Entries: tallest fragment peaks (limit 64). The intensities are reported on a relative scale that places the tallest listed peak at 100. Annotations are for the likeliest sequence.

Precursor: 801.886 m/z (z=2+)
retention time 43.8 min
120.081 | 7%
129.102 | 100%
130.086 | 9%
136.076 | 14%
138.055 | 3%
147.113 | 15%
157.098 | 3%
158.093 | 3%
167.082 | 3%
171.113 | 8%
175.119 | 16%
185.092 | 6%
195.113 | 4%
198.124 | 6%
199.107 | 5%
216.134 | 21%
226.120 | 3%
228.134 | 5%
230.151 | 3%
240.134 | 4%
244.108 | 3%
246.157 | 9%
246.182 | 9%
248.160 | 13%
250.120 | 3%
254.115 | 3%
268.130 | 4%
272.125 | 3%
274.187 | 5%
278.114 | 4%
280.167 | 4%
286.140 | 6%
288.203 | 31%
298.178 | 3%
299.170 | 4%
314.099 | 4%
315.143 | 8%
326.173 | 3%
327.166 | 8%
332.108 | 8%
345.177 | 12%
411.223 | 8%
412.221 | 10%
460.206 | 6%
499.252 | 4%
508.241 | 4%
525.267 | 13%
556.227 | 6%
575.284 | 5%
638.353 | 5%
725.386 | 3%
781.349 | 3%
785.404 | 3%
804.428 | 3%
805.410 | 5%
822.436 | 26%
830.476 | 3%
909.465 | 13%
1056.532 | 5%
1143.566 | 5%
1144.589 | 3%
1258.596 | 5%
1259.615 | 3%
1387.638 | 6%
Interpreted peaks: 147.11 is y1 | 248.16 is y2 | 411.22 is y3 | 525.27 is y4 | 638.35 is y5 | 725.39 is y6 | 822.44 is y7 | 909.47 is y8 | 1056.53 is y9 | 1143.57 is y10 | 1258.60 is y11 | 1387.64 is y12 | 216.13 is b2 | 345.18 is b3 | 460.21 is b4 | 129.10 is y1-H2O | 130.09 is y1-NH3 | 230.15 is y2-H2O | 508.24 is y4-NH3 | 804.43 is y7-H2O | 805.41 is y7-NH3 | 198.12 is b2-H2O | 199.11 is b2-NH3 | 327.17 is b3-H2O | 157.10 is int SP-CO | 167.08 is int SP-H2O | 185.09 is int SP | 228.13 is int LN | 250.12 is int NY-CO | 254.12 is int SPS-H2O | 272.13 is int SPS | 278.11 is int NY | 280.17 is int PSL-H2O | 298.18 is int PSL | 314.10 is int EDS-H2O | 332.11 is int EDS | 412.22 is int PSLN | 575.28 is int PSLNY | 120.08 is Imm-F | 136.08 is Imm-Y
Top hit: SKEDSFSPSLNYTK, near certain, 99%
Modifications: none
Chemical formula: C70H107N17O26
Matched intensity: 72%
Bonds covered: 12 of 13
From protein: YD repeat protein (TDE_1558, Q73MF0)
Protein's organism: Treponema denticola
Order not fixed by the main ion series: S1-K2

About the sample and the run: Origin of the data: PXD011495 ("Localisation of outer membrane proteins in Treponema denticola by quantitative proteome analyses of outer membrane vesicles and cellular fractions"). The sample was sourced from Treponema denticola ATCC 35405. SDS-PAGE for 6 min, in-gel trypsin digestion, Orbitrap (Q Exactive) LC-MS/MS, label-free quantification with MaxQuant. Recorded for this sample: strain: ATCC 35405. Digest: trypsin. Source instrument: Q Exactive.